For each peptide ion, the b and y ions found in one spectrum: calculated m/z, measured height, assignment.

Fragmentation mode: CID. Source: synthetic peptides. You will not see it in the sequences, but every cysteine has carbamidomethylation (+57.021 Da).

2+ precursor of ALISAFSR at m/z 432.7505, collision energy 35
175.119 [73] <y1>
185.128 [67] <b2>
240.632 [1] <y4^2>
262.151 [28] <y2>
284.148 [7] <y5^2>
340.690 [82] <y6^2>
385.245 [53] <b4>
409.219 [4521] <y3>
456.282 [1907] <b5>
480.257 [3359] <y4>
567.289 [9999] <y5>
603.350 [478] <b6>
680.373 [8857] <y6>
690.382 [214] <b7>
793.457 [44] <y7>

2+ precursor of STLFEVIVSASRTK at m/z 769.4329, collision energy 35
248.160 [272] <y2>
302.171 [256] <b3>
374.719 [81] <y7^2>
404.262 [796] <y3>
431.261 [376] <y8^2>
449.239 [475] <b4>
480.795 [97] <y9^2>
491.294 [1883] <y4>
545.317 [894] <y10^2>
562.331 [2885] <y5>
578.282 [851] <b5>
618.851 [2820] <y11^2>
649.363 [9755] <y6>
675.393 [2964] <y12^2>
677.350 [2170] <b6>
696.380 [393] <b13^2>
748.431 [9999] <y7>
790.435 [1261] <b7>
861.515 [8764] <y8>
889.503 [843] <b8>
960.584 [4531] <y9>
976.535 [462] <b9>
1047.572 [161] <b10>
1089.626 [3313] <y10>
1134.604 [312] <b11>
1236.695 [1317] <y11>
1290.705 [1772] <b12>
1349.779 [139] <y12>
1391.753 [801] <b13>

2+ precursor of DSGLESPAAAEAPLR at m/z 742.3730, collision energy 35
260.088 [514] <b3>
288.203 [393] <y2>
364.208 [67] <y7^2>
373.172 [1684] <b4>
385.256 [2719] <y3>
448.253 [278] <y9^2>
456.293 [3620] <y4>
502.214 [3117] <b5>
556.291 [1688] <y11^2>
585.336 [3488] <y5>
589.246 [3501] <b6>
612.833 [1963] <y12^2>
641.344 [5112] <y13^2>
656.373 [5766] <y6>
686.299 [1448] <b7>
727.410 [3899] <y7>
757.336 [607] <b8>
798.447 [673] <y8>
828.373 [2685] <b9>
895.500 [9999] <y9>
899.411 [1527] <b10>
982.532 [6171] <y10>
1028.453 [2776] <b11>
1099.490 [3161] <b12>
1111.574 [4035] <y11>
1196.543 [555] <b13>
1224.658 [276] <y12>
1281.680 [136] <y13>
1309.627 [1046] <b14>
1368.712 [41] <y14>

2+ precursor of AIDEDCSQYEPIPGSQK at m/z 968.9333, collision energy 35
275.171 [38] <y2>
300.155 [31] <b3>
362.203 [201] <y3>
419.225 [160] <y4>
429.198 [65] <b4>
516.278 [9999] <y5>
544.225 [155] <b5>
629.362 [119] <y6>
697.324 [11] <y12^2>
704.256 [213] <b6>
726.414 [4909] <y7>
754.838 [67] <y13^2>
791.288 [157] <b7>
819.359 [177] <y14^2>
855.457 [2137] <y8>
876.873 [253] <y15^2>
919.346 [725] <b8>
933.415 [46] <y16^2>
1018.520 [1554] <y9>
1082.410 [1593] <b9>
1146.579 [382] <y10>
1211.452 [3481] <b10>
1233.611 [614] <y11>
1308.505 [177] <b11>
1393.642 [541] <y12>
1421.589 [9525] <b12>
1508.669 [336] <y13>
1518.642 [131] <b13>
1575.663 [129] <b14>
1637.711 [32] <y14>
1662.695 [142] <b15>
1752.738 [42] <y15>
1790.754 [161] <b16>

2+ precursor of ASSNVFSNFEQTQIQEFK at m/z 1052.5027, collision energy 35
294.181 [232] <y2>
360.151 [185] <b4>
423.224 [1809] <y3>
459.220 [1892] <b5>
551.282 [4714] <y4>
575.791 [9] <y9^2>
606.288 [1429] <b6>
649.325 [37] <y10^2>
664.366 [4484] <y5>
693.320 [532] <b7>
706.346 [183] <y11^2>
792.425 [4187] <y6>
807.363 [965] <b8>
823.396 [278] <y13^2>
872.931 [335] <y14^2>
893.473 [7299] <y7>
929.952 [523] <y15^2>
954.432 [2315] <b9>
1021.531 [5659] <y8>
1083.474 [1654] <b10>
1150.574 [7402] <y9>
1211.533 [2099] <b11>
1297.642 [4616] <y10>
1312.580 [1680] <b12>
1411.685 [3974] <y11>
1440.639 [1935] <b13>
1498.717 [9999] <y12>
1553.723 [3994] <b14>
1645.786 [8476] <y13>
1681.782 [1717] <b15>
1810.824 [1496] <b16>
1858.897 [28] <y15>
1957.893 [767] <b17>

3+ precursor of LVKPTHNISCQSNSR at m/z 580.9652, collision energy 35
171.131 [17] <b3^2>
175.119 [119] <y1>
213.160 [771] <b2>
262.151 [107] <y2>
270.181 [22] <b5^2>
296.146 [33] <y5^2>
338.711 [280] <b6^2>
341.255 [151] <b3>
376.161 [504] <y6^2>
376.194 [504] <y3>
395.732 [2065] <b7^2>
419.677 [291] <y7^2>
438.307 [1883] <b4>
452.274 [2500] <b8^2>
463.226 [1042] <y4>
476.219 [177] <y8^2>
495.790 [932] <b9^2>
533.241 [254] <y9^2>
539.355 [189] <b5>
591.284 [912] <y5>
601.770 [532] <y10^2>
639.835 [655] <b11^2>
652.294 [220] <y11^2>
676.414 [687] <b6>
683.351 [358] <b12^2>
700.820 [9999] <y12^2>
740.372 [256] <b13^2>
751.315 [1490] <y6>
764.868 [8456] <y13^2>
783.888 [226] <b14^2>
790.457 [388] <b7>
814.402 [600] <y14^2>
838.347 [4709] <y7>
903.541 [147] <b8>
951.431 [683] <y8>
990.573 [184] <b9>
1065.474 [287] <y9>
1150.604 [40] <b10>
1202.533 [17] <y10>
1303.581 [5] <y11>
1400.634 [12] <y12>

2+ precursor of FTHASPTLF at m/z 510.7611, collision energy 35
166.086 [2531] <y1>
229.113 [4] <b4^2>
249.123 [23] <b2>
272.629 [8] <b5^2>
279.170 [1172] <y2>
321.156 [6] <b6^2>
371.680 [110] <b7^2>
380.218 [60] <y3>
386.182 [204] <b3>
428.222 [9999] <b8^2>
437.227 [156] <y8^2>
457.219 [310] <b4>
477.271 [1163] <y4>
544.251 [1199] <b5>
564.303 [292] <y5>
635.340 [106] <y6>
641.304 [67] <b6>
742.352 [1842] <b7>
772.399 [28] <y7>
855.436 [8017] <b8>
873.446 [44] <y8>

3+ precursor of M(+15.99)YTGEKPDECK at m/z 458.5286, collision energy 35
147.113 [56] <y1>
154.075 [5] <y2^2>
276.110 [84] <y4^2>
307.143 [879] <y2>
311.106 [2824] <b2>
324.637 [1337] <y5^2>
363.660 [61] <b6^2>
388.684 [727] <y6^2>
412.154 [511] <b3>
412.186 [511] <b7^2>
469.175 [47] <b4>
481.716 [3337] <y8^2>
532.240 [9999] <y9^2>
534.221 [409] <b9^2>
551.213 [160] <y4>
598.218 [360] <b5>
613.772 [2147] <y10^2>
614.236 [2147] <b10^2>
648.266 [910] <y5>
726.313 [90] <b6>
776.361 [68] <y6>
823.365 [2] <b7>
905.403 [3] <y7>
962.425 [10] <y8>

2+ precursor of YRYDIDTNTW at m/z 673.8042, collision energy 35
205.097 [1504] <y1>
306.145 [2186] <y2>
320.172 [849] <b2>
356.177 [26] <b5^2>
413.690 [33] <b6^2>
420.188 [550] <y3>
464.214 [119] <b7^2>
483.235 [347] <b3>
521.235 [1058] <y4>
571.759 [7153] <b9^2>
592.273 [91] <y9^2>
598.262 [1294] <b4>
636.262 [2253] <y5>
711.346 [5512] <b5>
749.346 [393] <y6>
826.373 [3098] <b6>
864.373 [177] <y7>
927.421 [2663] <b7>
1027.437 [880] <y8>
1041.464 [4133] <b8>
1142.511 [9999] <b9>
1183.538 [31] <y9>

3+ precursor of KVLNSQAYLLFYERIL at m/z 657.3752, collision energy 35
201.147 [9] <y3^2>
228.152 [15] <b4^2>
228.171 [15] <b2>
245.186 [210] <y2>
271.668 [1] <b5^2>
335.698 [4] <b6^2>
341.255 [34] <b3>
347.200 [26] <y5^2>
371.216 [55] <b7^2>
401.287 [285] <y3>
420.734 [299] <y6^2>
452.748 [80] <b8^2>
455.298 [54] <b4>
477.276 [199] <y7^2>
509.290 [359] <b9^2>
530.330 [546] <y4>
533.818 [44] <y8^2>
542.330 [133] <b5>
565.832 [726] <b10^2>
615.350 [58] <y9^2>
639.366 [1616] <b11^2>
650.869 [1] <y10^2>
670.388 [23] <b6>
693.393 [1256] <y5>
720.898 [556] <b12^2>
741.425 [52] <b7>
758.414 [21] <y12^2>
785.419 [528] <b13^2>
815.435 [39] <y13^2>
840.461 [1128] <y6>
863.470 [4321] <b14^2>
871.977 [75] <y14^2>
904.489 [106] <b8>
920.012 [9999] <b15^2>
953.545 [200] <y7>
1017.573 [269] <b9>
1066.630 [22] <y8>
1130.657 [168] <b10>
1229.693 [7] <y9>
1277.725 [20] <b11>

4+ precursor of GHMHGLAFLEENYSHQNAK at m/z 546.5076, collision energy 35
155.067 [9] <b4^3>
195.088 [317] <b2>
218.150 [251] <y2>
232.097 [193] <b4^2>
235.448 [73] <b7^3>
260.608 [285] <b5^2>
283.140 [17] <y7^3>
284.471 [16] <b8^3>
299.159 [329] <y5^2>
317.150 [3332] <b6^2>
326.128 [250] <b3>
332.193 [325] <y3>
342.675 [398] <y6^2>
352.668 [5058] <b7^2>
364.169 [54] <y9^3>
365.180 [35] <b10^3>
407.183 [140] <y10^3>
408.194 [131] <b11^3>
424.206 [327] <y7^2>
426.203 [4253] <b8^2>
444.877 [1509] <y11^3>
446.208 [272] <b12^3>
460.251 [688] <y4>
463.187 [659] <b4>
481.228 [1631] <y8^2>
482.745 [3520] <b9^2>
500.563 [152] <b13^3>
517.579 [502] <y13^3>
520.208 [898] <b5>
529.573 [330] <b14^3>
555.274 [72] <y14^3>
574.281 [152] <y15^3>
575.260 [50] <b15^3>
597.310 [855] <y5>
610.271 [5258] <y10^2>
611.787 [1321] <b11^2>
617.946 [94] <b16^3>
619.967 [386] <y16^3>
633.293 [1252] <b6>
663.648 [1725] <y17^3>
666.813 [9999] <y11^2>
668.809 [1577] <b12^2>
679.639 [222] <b18^3>
684.342 [1415] <y6>
704.330 [2394] <b7>
709.334 [64] <y18^3>
740.347 [8163] <y12^2>
750.340 [289] <b13^2>
775.865 [7328] <y13^2>
793.856 [96] <b14^2>
832.407 [422] <y14^2>
847.406 [340] <y7>
851.398 [1409] <b8>
860.918 [647] <y15^2>
862.386 [318] <b15^2>
926.415 [71] <b16^2>
929.448 [90] <y16^2>
961.449 [199] <y8>
964.482 [204] <b9>
994.968 [14] <y17^2>
1018.955 [4] <b18^2>
1090.491 [123] <y9>
1093.525 [48] <b10>
1219.534 [67] <y10>
1222.567 [12] <b11>
1332.618 [13] <y11>
1336.610 [9] <b12>

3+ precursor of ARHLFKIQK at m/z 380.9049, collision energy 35
138.089 [48] <y2^2>
147.113 [2978] <y1>
183.106 [868] <b3^2>
194.631 [122] <y3^2>
228.146 [979] <b2>
239.648 [1368] <b4^2>
275.171 [773] <y2>
313.182 [1540] <b5^2>
332.213 [2651] <y5^2>
365.204 [9999] <b3>
377.230 [49] <b6^2>
388.255 [3376] <y3>
433.772 [4191] <b7^2>
457.285 [1153] <y7^2>
478.288 [7245] <b4>
497.801 [4233] <b8^2>
516.350 [5180] <y4>
535.335 [526] <y8^2>
625.357 [3755] <b5>
663.419 [2998] <y5>
753.452 [526] <b6>
776.503 [216] <y6>
866.536 [314] <b7>

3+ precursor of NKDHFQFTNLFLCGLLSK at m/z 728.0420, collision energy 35
230.660 [75] <y4^2>
234.145 [583] <y2>
243.145 [719] <b2>
248.119 [49] <b4^2>
259.171 [133] <y5^2>
339.186 [206] <y6^2>
347.229 [811] <y3>
358.172 [323] <b3>
385.683 [441] <b6^2>
395.728 [799] <y7^2>
459.217 [454] <b7^2>
460.313 [2096] <y4>
469.262 [992] <y8^2>
495.231 [909] <b4>
509.741 [1212] <b8^2>
517.334 [2376] <y5>
525.804 [496] <y9^2>
623.304 [6030] <b10^2>
633.350 [963] <y11^2>
642.299 [2025] <b5>
677.365 [6078] <y6>
696.838 [9999] <b11^2>
706.884 [6542] <y12^2>
753.380 [4340] <b12^2>
770.358 [875] <b6>
790.449 [7797] <y7>
833.396 [2710] <b13^2>
844.447 [1102] <y14^2>
861.906 [710] <b14^2>
912.977 [1255] <y15^2>
917.426 [1182] <b7>
918.448 [3054] <b15^2>
937.518 [9608] <y8>
970.490 [2040] <y16^2>
974.991 [1710] <b16^2>
1018.474 [2539] <b8>
1018.507 [2539] <b17^2>
1034.538 [401] <y17^2>
1050.602 [1488] <y9>
1132.517 [612] <b9>
1164.645 [1313] <y10>
1245.601 [627] <b10>
1265.692 [461] <y11>
1392.670 [198] <b11>
1412.761 [145] <y12>
1722.806 [14] <b14>

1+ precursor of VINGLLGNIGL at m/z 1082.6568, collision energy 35
384.224 [51] <b4>
416.250 [10] <y4>
473.272 [58] <y5>
497.308 [432] <b5>
586.356 [629] <y6>
610.392 [552] <b6>
667.414 [296] <b7>
699.440 [60] <y7>
756.461 [389] <y8>
781.457 [1588] <b8>
870.504 [967] <y9>
894.541 [9999] <b9>
951.562 [2646] <b10>
983.588 [100] <y10>